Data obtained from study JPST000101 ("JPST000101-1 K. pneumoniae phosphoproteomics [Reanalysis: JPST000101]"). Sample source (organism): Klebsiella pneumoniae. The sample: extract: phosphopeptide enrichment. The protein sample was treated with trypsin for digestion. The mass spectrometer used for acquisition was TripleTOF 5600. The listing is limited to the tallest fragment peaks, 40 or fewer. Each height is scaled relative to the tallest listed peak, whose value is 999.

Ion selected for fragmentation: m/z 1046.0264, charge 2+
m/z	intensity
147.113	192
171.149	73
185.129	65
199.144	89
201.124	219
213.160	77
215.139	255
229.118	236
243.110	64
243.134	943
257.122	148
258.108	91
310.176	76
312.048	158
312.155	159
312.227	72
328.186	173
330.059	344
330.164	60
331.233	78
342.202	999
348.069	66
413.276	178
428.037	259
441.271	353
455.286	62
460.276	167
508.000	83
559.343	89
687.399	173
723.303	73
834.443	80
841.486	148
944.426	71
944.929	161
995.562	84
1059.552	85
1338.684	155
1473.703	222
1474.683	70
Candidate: IEVVIANNDAM(ox)AM(ox)GAVEALK
Certainty: fairly high
Mods: oxidation on M11 and oxidation on M13
Elemental formula: C88H151N23O31S2
Precursor error: -0.3 ppm
Residues the ladder does not order: I1-E2, I5-A12, G14-A15, A18-L19
Peak labels: y1 (147.11) | y3 (331.23) | y4 (460.28) | y5 (559.34) | y7 (687.40) | y8 (834.44) | b2 (243.13) | b3 (342.20) | b4 (441.27) | y11-CH4SO (1059.55) | y15-CH4SO (1473.70) | a2 (215.14) | a4 (413.28) | int(VV-CO) (171.15) | int(IA) (185.13) | int(VV) (199.14) | int(EV-CO) (201.12) | int(VI) (213.16) | int(EV) (229.12) | int(EVV-H2O) (310.18) | int(VVI) (312.23) | int(EVV) (328.19)